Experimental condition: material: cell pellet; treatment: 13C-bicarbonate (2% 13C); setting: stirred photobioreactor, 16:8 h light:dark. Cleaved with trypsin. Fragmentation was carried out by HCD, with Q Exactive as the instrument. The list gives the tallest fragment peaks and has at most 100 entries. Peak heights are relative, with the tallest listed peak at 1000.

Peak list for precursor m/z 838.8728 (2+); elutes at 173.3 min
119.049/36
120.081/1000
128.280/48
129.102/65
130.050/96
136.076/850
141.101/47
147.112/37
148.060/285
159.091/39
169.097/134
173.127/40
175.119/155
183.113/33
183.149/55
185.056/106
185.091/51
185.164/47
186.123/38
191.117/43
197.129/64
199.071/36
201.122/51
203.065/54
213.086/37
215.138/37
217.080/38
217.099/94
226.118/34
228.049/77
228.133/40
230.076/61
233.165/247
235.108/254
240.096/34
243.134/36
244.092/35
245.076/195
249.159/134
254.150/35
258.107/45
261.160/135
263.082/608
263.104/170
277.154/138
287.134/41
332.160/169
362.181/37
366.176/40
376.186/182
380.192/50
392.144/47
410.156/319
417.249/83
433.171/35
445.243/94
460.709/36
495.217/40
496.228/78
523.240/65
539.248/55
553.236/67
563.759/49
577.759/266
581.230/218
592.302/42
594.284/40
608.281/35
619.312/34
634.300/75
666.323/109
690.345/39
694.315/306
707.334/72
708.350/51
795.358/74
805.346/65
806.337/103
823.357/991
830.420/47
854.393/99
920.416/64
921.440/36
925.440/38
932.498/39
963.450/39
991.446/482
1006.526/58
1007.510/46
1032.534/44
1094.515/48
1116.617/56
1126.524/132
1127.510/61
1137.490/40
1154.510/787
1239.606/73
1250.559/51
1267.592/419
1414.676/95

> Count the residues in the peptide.
Length: 14 residues.

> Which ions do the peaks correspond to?
148.060 -> y(1) +E; 410.156 -> y(3) +FD; 523.240 -> y(4) +L; 854.393 -> y(7) +PAY; 230.076 -> b(2) +ND; 581.230 -> b(5) +VDH; 694.315 -> b(6) +L; 823.357 -> b(7) +E; 920.416 -> b(8) +P; 460.709 -> b(8)^2; 991.446 -> b(9) +A; 496.228 -> b(9)^2; 1154.510 -> b(10) +Y; 577.759 -> b(10)^2; 1267.592 -> b(11) +L; 634.300 -> b(11)^2; 1414.676 -> b(12) +F; 130.050 -> y(1)-18; 245.076 -> y(2)-18; 392.144 -> y(3)-18; 805.346 -> b(7)-18; 806.337 -> b(7)-17; 1137.490 -> b(10)-17; 1250.559 -> b(11)-17; 553.236 -> a(5); 666.323 -> a(6); 795.358 -> a(7); 963.450 -> a(9); 1239.606 -> a(11); 141.101 -> int. PA-28; 169.097 -> int. PA; 215.138 -> int. LE-28; 233.165 -> int. LF-28; 235.108 -> int. AY; 243.134 -> int. LE; 249.159 -> int. YL-28; 261.160 -> int. LF; 263.104 -> int. FD; 277.154 -> int. YL; 332.160 -> int. PAY; 362.181 -> int. HLE-18; 366.176 -> int. DHL; 376.186 -> int. LFD; 380.192 -> int. HLE; 445.243 -> int. PAYL; 495.217 -> int. DHLE; 539.248 -> int. YLFD; 120.081 -> imm(F); 136.076 -> imm(Y)

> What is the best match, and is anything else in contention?
NDVDHLEPAYLFDE
Confidence in the match: 0.99

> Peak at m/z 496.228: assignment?
The signal at m/z 496.228 is annotated b(9)^2: the first 9 residues (NDVDHLEPA), charge 2+.